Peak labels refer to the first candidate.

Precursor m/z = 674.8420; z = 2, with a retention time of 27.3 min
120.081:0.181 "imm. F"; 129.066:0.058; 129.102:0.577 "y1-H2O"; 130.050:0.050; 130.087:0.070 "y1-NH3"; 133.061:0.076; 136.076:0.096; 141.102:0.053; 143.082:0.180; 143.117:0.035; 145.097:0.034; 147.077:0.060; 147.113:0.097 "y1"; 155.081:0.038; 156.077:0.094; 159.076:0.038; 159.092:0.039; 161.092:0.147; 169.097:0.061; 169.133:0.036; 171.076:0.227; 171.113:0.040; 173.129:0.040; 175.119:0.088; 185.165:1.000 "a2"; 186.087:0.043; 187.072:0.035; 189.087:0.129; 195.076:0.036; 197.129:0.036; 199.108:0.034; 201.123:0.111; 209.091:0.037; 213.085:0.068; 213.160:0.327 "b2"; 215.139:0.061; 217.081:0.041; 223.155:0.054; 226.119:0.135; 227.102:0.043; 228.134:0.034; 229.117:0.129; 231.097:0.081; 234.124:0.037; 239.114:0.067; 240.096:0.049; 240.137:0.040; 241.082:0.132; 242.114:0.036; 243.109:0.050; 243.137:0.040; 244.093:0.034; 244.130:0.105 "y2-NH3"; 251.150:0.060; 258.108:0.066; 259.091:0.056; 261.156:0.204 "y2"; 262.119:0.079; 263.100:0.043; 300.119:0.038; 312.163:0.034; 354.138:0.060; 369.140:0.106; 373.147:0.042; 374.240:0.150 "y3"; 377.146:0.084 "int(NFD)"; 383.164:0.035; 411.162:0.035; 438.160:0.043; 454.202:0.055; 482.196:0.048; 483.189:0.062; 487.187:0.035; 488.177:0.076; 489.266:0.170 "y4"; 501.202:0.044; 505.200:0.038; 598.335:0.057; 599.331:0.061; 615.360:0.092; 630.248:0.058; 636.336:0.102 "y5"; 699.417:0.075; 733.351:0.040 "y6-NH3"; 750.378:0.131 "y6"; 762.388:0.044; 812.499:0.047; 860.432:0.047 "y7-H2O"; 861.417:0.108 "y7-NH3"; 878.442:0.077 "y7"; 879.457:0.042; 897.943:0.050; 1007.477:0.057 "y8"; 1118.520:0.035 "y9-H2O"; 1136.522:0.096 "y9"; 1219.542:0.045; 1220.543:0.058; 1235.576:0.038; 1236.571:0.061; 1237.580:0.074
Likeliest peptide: LVEEQNFDLNK
Confidence in the match: secure, 99%
Formula: C59H93N15O21; Calculated monoisotopic mass: 1347.6670 Da; Error: +1.8 ppm; Share of listed intensity explained: 43%; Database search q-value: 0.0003; Neutral mass: 1347.669 Da

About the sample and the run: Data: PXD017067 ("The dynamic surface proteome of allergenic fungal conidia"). Sample details: organism: Alternaria alternata; material: resting conidia. Proteins were proteolysed with trypsin. Acquisition instrument: Q Exactive.